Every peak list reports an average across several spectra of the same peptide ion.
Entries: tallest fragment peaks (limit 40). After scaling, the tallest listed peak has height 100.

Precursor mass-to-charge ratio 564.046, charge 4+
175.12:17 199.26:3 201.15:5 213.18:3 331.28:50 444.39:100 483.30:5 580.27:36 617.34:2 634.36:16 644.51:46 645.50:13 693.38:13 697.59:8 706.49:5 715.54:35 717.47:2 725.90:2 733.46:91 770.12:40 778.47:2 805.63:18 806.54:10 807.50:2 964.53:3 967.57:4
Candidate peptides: {"RTNDFVPHDDDILASILVGR": "90%"}
Modifications: none; Elemental formula: C98H157N29O32; Cleavages seen: 8 of 19
Fragment annotation:
175.12 17 y1
199.26 3 unknown
201.15 5 unknown
213.18 3 unknown
331.28 50 y3
444.39 100 y4
483.30 5 unknown
580.27 36 unknown
617.34 2 b5-NH3
634.36 16 b5
644.51 46 y6
645.50 13 y6 M+1
693.38 13 unknown
697.59 8 y7-H2O
706.49 5 unknown
715.54 35 y7
717.47 2 unknown
725.90 2 unknown
733.46 91 b6
770.12 40 b13++
778.47 2 unknown
805.63 18 b14++
806.54 10 unknown
807.50 2 unknown
964.53 3 unknown
967.57 4 b8

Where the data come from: The sample was taken from Zea mays. Peptides were fragmented with HCD. Fragment masses are of low resolution, good to about 0.5 m/z.